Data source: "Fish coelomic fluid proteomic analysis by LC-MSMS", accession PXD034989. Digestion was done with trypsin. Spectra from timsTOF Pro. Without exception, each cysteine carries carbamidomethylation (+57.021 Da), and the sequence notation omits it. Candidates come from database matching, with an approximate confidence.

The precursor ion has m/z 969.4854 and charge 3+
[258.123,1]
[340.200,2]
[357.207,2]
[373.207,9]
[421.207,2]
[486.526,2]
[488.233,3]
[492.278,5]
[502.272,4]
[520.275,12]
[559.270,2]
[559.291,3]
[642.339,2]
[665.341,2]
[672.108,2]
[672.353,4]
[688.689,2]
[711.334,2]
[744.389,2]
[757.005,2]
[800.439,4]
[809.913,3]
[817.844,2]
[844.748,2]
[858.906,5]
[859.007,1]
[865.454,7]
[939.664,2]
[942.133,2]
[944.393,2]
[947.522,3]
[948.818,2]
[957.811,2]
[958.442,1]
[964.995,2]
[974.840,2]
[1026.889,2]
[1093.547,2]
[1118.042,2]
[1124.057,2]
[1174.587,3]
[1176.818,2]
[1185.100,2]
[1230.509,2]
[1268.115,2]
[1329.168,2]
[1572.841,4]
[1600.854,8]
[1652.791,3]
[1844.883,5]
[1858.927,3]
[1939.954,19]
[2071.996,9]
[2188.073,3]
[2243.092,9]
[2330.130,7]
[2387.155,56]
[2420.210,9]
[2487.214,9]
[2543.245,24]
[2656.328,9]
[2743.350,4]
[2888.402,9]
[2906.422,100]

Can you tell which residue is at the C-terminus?
It is lysine (K).

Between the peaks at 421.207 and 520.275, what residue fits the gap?
The spacing of 99.068 matches valine (V), whose residue mass is 99.068.

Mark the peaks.
- y3, 373.207
- b4, 421.207
- y4, 488.233
- a5, 492.278
- b5, 520.275
- y5, 559.270
- b6-H2O, 559.291
- y6, 672.353
- b15²⁺, 744.389
- y15²⁺, 858.906
- b17²⁺, 865.454
- b10, 947.522
- y19²⁺, 1093.547
- b21²⁺, 1118.042
- b22²⁺, 1174.587
- b16, 1600.854
- y15-CH4SO, 1652.791
- y16, 1844.883
- b18, 1858.927
- y20, 2243.092
- y21, 2330.130
- y22, 2387.155
- y24, 2543.245
- y25, 2656.328
- y26, 2743.350
- precursor, 2906.422

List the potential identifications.
YSIGVGSGILDKPEAIEEM[+15.9949]TQIADPEK
Assignment confidence: secure, 99%